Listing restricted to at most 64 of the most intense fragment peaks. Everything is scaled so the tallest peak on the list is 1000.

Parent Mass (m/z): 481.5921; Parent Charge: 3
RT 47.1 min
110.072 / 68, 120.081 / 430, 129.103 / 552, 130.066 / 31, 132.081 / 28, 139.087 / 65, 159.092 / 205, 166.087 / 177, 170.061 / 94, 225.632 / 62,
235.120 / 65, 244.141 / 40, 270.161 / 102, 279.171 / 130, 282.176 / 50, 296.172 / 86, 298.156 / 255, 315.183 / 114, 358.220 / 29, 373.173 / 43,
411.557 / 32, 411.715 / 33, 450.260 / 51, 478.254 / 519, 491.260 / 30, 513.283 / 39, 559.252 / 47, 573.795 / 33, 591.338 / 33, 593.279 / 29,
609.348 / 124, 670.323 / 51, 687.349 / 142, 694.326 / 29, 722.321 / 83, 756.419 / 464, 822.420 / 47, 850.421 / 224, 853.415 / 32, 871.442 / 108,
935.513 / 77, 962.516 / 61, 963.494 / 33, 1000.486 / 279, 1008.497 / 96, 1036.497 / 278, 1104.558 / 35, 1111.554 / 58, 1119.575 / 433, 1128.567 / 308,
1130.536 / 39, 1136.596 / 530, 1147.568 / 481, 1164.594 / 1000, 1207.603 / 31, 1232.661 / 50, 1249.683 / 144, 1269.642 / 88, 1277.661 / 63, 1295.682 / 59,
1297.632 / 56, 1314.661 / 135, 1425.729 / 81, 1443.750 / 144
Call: KWKEDSRPHLF
Confidence: 0.99
Runners-up: none close
Modifications: none; Formula: C67H99N19O17; Mass error: +5.4 ppm; Intensity explained: 59%; Bond coverage: 8 of 10; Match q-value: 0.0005; Protein match: Neuron navigator 2 (NAV2, Q8IVL1); Location: 2028-2038; Neutral mass: 1441.754 Da
Matched peaks:
m/z 110.072: H immonium
m/z 120.081: F immonium
m/z 159.092: W immonium
m/z 166.087: y1
m/z 235.120: internal PH
m/z 244.141: internal SR
m/z 279.171: y2
m/z 298.156: b2-NH3
m/z 315.183: b2
m/z 373.173: internal KED
m/z 478.254: internal SRPH
m/z 513.283: y4
m/z 559.252: internal WKED
m/z 573.795: b9-H2O++
m/z 670.323: b5-NH3
m/z 687.349: b5
m/z 756.419: y6
m/z 871.442: y7
m/z 1000.486: y8
m/z 1111.554: y9-NH3
m/z 1136.596: a9
m/z 1147.568: b9-NH3
m/z 1164.594: b9
m/z 1297.632: y10-NH3
m/z 1314.661: y10

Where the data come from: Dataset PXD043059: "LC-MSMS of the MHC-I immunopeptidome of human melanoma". Source species: Homo sapiens. Conditions of this sample: extract: MHC class I immunoprecipitated peptides. The analysis was done without digesting the sample with a protease. MS used: orbitrap.